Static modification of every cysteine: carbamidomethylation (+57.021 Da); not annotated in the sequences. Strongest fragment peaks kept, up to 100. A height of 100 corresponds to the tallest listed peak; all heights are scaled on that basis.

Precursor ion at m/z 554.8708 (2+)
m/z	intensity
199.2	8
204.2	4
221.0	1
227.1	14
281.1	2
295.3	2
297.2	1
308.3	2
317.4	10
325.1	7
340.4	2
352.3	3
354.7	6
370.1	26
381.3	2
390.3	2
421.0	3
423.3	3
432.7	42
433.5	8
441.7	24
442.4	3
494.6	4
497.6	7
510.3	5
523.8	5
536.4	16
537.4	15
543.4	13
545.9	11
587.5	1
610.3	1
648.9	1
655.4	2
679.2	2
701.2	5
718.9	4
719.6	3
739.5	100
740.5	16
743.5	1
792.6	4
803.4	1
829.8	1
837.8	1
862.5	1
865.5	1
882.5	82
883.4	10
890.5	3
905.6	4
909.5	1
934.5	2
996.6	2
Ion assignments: 739.5 y7, 882.5 y8, 432.7 y8-H2O++, 370.1 b3, 441.7 y8++, 740.5 y7 isotope, 227.1 b2, 543.4 y5, 545.9 p-H2O++, 883.4 y8 isotope, 317.4 y3, 199.2 a2, 792.6 b7, 905.6 b8, 204.2 y2, 352.3 b3-H2O
Top candidate: LLE[Methyl]PVLLLGK, 0.90
Molecular formula: C54H97N11O13; Theoretical neutral mass: 1107.7267 Da; Explained intensity: 74%; Backbone bonds with an ion: 5 of 9; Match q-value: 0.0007; Protein: Small ribosomal subunit protein uS9 (RPS16, P62249); Residues: 51-60; Species: Homo sapiens; Observed mass: 1107.727 Da; Residues the ladder does not order: P4-V5, G9-K10

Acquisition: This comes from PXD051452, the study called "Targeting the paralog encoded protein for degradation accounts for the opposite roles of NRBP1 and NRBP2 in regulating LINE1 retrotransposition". The sample was sourced from Homo sapiens. The sample: strain: MCF-7; material: cells; extract: immunoprecipitate, in-gel trypsin digest. The sample was digested using trypsin. Low-resolution MS/MS; allow 0.5 m/z on fragment masses.